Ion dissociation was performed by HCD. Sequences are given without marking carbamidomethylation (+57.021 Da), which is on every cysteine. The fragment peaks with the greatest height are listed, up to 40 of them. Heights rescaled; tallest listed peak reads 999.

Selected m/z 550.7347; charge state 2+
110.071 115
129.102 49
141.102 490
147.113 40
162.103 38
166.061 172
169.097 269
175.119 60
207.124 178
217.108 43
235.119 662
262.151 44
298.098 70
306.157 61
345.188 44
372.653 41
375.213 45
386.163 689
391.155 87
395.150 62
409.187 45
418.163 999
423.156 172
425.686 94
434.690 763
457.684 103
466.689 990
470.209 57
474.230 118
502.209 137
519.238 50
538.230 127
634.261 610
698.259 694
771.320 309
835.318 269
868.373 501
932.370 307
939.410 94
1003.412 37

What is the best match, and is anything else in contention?
PAPHCEM(ox)SR
Match confidence: 99%
Alternative assignments: none

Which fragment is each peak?
ion	m/z
imm(H)	110.07
a_2	141.10
b_2	169.10
y_1	175.12
int PH-CO	207.12
int PH	235.12
y_2	262.15
int HC	298.10
int APH	306.16
y_3-CH4SO	345.19
y_6-CH4SO++	386.16
int PHC	395.15
y_3	409.19
y_6++	418.16
y_7-CH4SO++	434.69
y_7-H2O++	457.68
y_7++	466.69
y_8-CH4SO++	470.21
y_4-CH4SO	474.23
y_8++	502.21
y_4	538.23
y_5-CH4SO	634.26
y_5	698.26
y_6-CH4SO	771.32
y_6	835.32
y_7-CH4SO	868.37
y_7	932.37
y_8-CH4SO	939.41
y_8	1003.41

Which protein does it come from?
Tapasin (TAPBP, O15533), residues 87 to 95.

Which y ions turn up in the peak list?
y1, y2, y3, y4, y5, y6, y7 and y8.

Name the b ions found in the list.
b2.

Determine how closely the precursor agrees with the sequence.
The theoretical m/z is 550.7342, which gives an error of +0.9 ppm.